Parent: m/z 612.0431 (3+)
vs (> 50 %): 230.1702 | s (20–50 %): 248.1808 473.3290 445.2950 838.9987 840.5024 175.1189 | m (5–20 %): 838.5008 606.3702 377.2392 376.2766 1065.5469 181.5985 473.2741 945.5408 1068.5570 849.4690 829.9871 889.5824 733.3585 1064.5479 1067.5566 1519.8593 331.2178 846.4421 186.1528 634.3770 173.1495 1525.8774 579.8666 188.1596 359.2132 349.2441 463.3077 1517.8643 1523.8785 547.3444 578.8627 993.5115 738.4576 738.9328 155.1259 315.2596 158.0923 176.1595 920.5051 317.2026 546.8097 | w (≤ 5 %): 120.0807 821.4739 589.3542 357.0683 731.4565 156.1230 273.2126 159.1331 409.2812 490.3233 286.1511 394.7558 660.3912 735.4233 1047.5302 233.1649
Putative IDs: {"[+229.1629]-ENK[+229.1629]DFIRPK[+229.1629]": "98%"}
Theoretical neutral mass: 1833.1081 Da | Error: -0.3 ppm | Explained intensity: 37% | Order not shown by the fragments: N2-D4, I6-R7
Peak labels: 120.0807 -> F immonium, 230.1702 -> whole tag, 331.2178 -> a1, 359.2132 -> b1, 376.2766 -> y1, 445.2950 -> y5^2+, 473.2741 -> b4^2+, 473.3290 -> y2, 546.8097 -> b5^2+, 606.3702 -> p-NH3^3+, 738.4576 -> y8^2+, 889.5824 -> y5, 945.5408 -> b4
Looks chimeric with: [+229.1629]-FLGSTNAQR (2+), giving 175.1189 -> y1, 490.3233 -> b2, 547.3444 -> b3, 634.3770 -> b4, 733.3585 -> y7, 735.4233 -> b5, 846.4421 -> y8, 849.4690 -> b6, 920.5051 -> b7

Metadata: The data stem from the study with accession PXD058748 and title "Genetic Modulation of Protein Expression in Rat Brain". The biological source of the sample is Rattus norvegicus. Enzyme: trypsin. Instrument: Orbitrap Fusion, HCD.